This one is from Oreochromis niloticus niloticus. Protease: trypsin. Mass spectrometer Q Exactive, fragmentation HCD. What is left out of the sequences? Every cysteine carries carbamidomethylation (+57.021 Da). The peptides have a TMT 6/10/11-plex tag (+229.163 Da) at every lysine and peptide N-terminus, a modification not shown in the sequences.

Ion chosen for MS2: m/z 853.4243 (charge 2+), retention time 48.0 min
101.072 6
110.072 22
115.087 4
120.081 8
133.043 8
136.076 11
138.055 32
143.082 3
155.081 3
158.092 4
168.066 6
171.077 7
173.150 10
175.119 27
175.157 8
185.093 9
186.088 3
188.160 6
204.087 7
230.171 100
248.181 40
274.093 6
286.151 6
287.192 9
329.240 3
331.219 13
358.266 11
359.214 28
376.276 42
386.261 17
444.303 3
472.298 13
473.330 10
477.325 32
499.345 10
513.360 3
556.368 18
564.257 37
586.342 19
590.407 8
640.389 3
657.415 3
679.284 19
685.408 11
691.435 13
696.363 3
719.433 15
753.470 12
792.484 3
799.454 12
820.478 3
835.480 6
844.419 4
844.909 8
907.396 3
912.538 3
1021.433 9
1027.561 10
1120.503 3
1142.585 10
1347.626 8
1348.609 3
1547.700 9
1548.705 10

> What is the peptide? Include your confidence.
#1 ELNVNIDDTCQR (0.99)

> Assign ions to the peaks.
m/z 101.072: imm. Q
m/z 133.043: imm. C(cam)
m/z 158.092: y1-NH3
m/z 175.119: y1
m/z 230.171: tag ion
m/z 286.151: y2-NH3
m/z 331.219: a1
m/z 359.214: b1
m/z 444.303: a2
m/z 472.298: b2
m/z 564.257: y4
m/z 586.342: b3
m/z 657.415: a4
m/z 679.284: y5
m/z 685.408: b4
m/z 799.454: b5
m/z 844.419: p-H2O(2+)
m/z 844.909: p-NH3(2+)
m/z 907.396: y7
m/z 912.538: b6
m/z 1021.433: y8
m/z 1027.561: b7
m/z 1120.503: y9
m/z 1142.585: b8
m/z 1347.626: y11

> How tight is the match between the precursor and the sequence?
Using the theoretical m/z of 853.4225, one obtains an error of +2.1 ppm.

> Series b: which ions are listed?
b1, b2, b3, b4, b5, b6, b7 and b8.

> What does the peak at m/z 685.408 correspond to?
m/z 685.408 represents b4, namely the first 4 residues (ELNV), charge 1+.

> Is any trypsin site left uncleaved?
Count: 0.